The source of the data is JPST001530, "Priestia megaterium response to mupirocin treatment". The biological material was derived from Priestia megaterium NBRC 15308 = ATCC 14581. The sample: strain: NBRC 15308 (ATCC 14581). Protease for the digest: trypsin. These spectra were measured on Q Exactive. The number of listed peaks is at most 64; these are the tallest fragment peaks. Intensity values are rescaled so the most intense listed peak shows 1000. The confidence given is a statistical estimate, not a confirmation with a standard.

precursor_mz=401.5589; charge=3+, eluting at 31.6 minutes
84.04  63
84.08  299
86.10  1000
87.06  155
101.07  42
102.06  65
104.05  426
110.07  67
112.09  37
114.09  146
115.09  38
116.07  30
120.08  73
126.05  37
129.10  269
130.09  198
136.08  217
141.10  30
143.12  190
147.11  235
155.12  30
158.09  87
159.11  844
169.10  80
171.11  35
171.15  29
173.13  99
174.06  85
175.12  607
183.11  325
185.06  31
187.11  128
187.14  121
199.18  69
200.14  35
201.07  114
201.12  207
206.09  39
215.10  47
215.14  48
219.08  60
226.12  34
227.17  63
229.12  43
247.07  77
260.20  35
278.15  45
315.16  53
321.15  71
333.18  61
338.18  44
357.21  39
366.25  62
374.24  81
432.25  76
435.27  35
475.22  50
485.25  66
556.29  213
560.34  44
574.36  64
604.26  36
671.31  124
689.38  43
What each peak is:
mz,ion
147.11,y1 +K
333.18,y3 +GE
432.25,y4 +V
560.34,y5 +K
689.38,y6 +E
187.11,b2 +SV
129.10,y1-H2O
130.09,y1-NH3
315.16,y3-H2O
169.10,b2-H2O
159.11,a2
357.21,EKV internal
84.04,imm E-H2O
84.08,imm K-NH3
86.10,imm L/I
102.06,imm E
Proposed peptide: SVVDLEKVGEK (secure, 99%)
Calculated monoisotopic mass: 1201.6554 Da; Mass error: -0.5 ppm; Intensity explained: 43%; Bonds covered: 6 of 10; Protein match: Ribonuclease PH (rph, A0A0B6AJX1); Taxon: Priestia megaterium; Neutral mass: 1201.655 Da; Order not shown by the fragments: S1-V2, V3-L5, G9-E10